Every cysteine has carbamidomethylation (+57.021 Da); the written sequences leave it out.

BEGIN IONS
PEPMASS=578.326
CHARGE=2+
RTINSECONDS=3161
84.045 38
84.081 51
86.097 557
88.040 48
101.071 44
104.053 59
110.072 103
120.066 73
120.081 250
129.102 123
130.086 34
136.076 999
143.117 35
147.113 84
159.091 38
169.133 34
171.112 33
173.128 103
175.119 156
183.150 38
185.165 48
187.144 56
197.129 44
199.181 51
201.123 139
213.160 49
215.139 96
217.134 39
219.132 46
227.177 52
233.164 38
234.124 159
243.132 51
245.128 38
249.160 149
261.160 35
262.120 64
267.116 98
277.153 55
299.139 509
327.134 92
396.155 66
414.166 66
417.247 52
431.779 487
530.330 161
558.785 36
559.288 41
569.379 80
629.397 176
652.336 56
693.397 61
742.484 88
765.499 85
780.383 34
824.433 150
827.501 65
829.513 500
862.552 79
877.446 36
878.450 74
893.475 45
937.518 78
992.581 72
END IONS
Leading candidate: YYSLVILER (0.99)
PTMs: none | Formula: C55H86N12O15 | Calculated monoisotopic mass: 1154.6336 Da | Bond coverage: 7 of 8 | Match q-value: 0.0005 | Protein's organism: Psylliodes chrysocephalus
What each peak is: 175.119: y1 +R, 417.247: y3 +LE, 530.330: y4 +I, 629.397: y5 +V, 742.484: y6 +L, 829.513: y7 +S, 992.581: y8 +Y, 327.134: b2 +YY, 414.166: b3 +S, 396.155: b3-H2O, 299.139: a2, 173.128: internal SL-CO, 185.165: internal LV-CO, 199.181: internal IL-CO, 201.123: internal SL, 213.160: internal LV, 215.139: internal LE-CO, 227.177: internal IL, 243.132: internal LE, 84.045: imm E-H2O, 86.097: imm L/I, 136.076: imm Y

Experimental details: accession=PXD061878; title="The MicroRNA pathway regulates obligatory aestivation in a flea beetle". The sample was taken from Psylliodes chrysocephalus. Sample details: material: whole body, adult females (pool of 4). The digestion used trypsin. Recorded with HCD fragmentation (instrument: Q Exactive).